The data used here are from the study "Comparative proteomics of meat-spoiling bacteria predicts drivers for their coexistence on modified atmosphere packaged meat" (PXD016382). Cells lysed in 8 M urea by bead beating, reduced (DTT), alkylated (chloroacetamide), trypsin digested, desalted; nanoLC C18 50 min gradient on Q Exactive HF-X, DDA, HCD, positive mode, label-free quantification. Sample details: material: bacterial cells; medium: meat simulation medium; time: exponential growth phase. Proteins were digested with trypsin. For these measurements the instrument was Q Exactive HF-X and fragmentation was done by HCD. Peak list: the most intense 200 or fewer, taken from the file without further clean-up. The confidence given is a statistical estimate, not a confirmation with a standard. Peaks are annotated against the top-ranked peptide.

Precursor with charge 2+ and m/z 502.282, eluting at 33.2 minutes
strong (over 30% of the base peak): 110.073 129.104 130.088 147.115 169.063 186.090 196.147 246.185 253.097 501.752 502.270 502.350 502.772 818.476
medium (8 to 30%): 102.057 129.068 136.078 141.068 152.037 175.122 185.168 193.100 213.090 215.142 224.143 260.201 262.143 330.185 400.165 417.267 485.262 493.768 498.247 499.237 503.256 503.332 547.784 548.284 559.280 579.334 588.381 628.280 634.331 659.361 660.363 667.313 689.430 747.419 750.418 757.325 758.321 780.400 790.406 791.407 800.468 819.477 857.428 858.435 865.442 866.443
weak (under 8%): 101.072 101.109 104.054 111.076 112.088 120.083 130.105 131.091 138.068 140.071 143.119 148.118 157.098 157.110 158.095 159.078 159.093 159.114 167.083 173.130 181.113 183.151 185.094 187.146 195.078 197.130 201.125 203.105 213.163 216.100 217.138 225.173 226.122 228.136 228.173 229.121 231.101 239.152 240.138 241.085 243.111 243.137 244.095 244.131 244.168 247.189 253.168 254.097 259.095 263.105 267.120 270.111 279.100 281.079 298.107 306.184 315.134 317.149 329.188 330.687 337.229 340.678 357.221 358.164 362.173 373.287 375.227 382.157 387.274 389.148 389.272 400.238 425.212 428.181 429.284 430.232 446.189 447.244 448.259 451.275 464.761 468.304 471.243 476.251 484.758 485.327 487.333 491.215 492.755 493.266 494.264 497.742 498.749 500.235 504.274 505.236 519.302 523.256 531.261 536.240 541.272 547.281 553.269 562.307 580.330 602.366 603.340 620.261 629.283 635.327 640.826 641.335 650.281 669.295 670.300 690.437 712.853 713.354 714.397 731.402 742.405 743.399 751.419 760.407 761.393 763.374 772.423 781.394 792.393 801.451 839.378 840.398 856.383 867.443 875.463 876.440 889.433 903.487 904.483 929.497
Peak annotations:
147.115: y1 +K
260.201: y2 +I
373.287: y3 +L
487.333: y4 +N
244.168: y4^2+
588.381: y5 +T
689.430: y6 +T
818.476: y7 +E
186.090: b2 +GQ
315.134: b3 +E
129.104: y1-H2O
130.088: y1-NH3
800.468: y7-H2O
801.451: y7-NH3
929.497: y8-NH3
464.761: y8-H2O^2+
169.063: b2-NH3
298.107: b3-NH3
158.095: a2
493.768: precursor-NH3^2+
317.149: TTN internal
329.188: TNL internal
101.072: imm Q
101.109: imm K
102.057: imm E
131.091: y1-NH3 isotope
148.118: y1 isotope
690.437: y6 isotope
819.477: y7 isotope
Likeliest peptide: GQETTNLIK
Certainty: very high, 99%
Also possible: none in contention
Molecular formula: C42H74N12O16 | Calculated mass: 1002.5346 Da | Explained intensity: 26% | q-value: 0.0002 | Protein: Response regulator (eutV, A0A1D2L2J6) | Residues: 122-130 | Protein's organism: Brochothrix thermosphacta | Precursor neutral mass: 1002.549 Da